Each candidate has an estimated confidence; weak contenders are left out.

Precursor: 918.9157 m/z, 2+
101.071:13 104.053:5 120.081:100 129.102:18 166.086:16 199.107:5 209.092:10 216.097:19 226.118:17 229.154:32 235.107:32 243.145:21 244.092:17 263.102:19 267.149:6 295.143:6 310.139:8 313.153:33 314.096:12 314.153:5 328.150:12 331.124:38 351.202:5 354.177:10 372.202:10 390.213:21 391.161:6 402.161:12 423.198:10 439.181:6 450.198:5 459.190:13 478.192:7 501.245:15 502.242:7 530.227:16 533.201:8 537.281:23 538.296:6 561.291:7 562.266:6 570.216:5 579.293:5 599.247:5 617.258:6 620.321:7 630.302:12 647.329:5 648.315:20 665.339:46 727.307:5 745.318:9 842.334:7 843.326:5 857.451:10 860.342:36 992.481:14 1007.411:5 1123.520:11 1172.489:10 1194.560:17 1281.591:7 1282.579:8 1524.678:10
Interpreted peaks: 166.09: y1 +F; 313.15: y2 +F; 1172.49: y10; 243.15: b2 +NK; 390.21: b3 +F; 537.28: b4 +F; 665.34: b5 +Q; 992.48: b8 +PTE; 1123.52: b9 +M; 562.27: b9++; 1194.56: b10 +A; 1281.59: b11 +S; 1524.68: b13 +QD; 295.14: y2-H2O; 226.12: b2-NH3; 372.20: b3-H2O; 647.33: b5-H2O; 648.32: b5-NH3; 199.11: internal PT; 216.10: internal SQ; 235.11: internal DF-CO; 244.09: internal QD; 263.10: internal DF; 310.14: internal PTE-H2O; 328.15: internal PTE; 331.12: internal SQD; 391.16: internal QDF; 402.16: internal ASQD; 459.19: internal PTEM; 478.19: internal SQDF; 530.23: internal PTEMA; 617.26: internal PTEMAS; 101.07: immonium Q; 104.05: immonium M; 120.08: immonium F
Matches:
1) NKFFQPTEMASQDFF - 99%
Elemental formula: C85H117N19O25S | Calculated monoisotopic mass: 1835.8189 Da | Bond coverage: 10 of 14 | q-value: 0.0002 | Protein: AP-2 complex subunit alpha-2 (AP2A2, O94973) | Protein positions: 824-838 | Protein's organism: Homo sapiens | Precursor neutral mass: 1835.817 Da | Residues the ladder does not order: N1-K2, P6-E8, Q12-D13

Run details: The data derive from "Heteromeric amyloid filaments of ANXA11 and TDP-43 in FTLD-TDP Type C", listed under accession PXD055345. Taxon: Homo sapiens. Recorded for this sample: material: prefrontal cortex, sarkosyl-insoluble filament extract; clinical group: FTLD-TDP type C; extract: sarkosyl-insoluble, chymotrypsin digest; fraction: 1. The protein sample was treated with chymotrypsin for digestion. Instrument: Q Exactive Plus (fragmentation by HCD).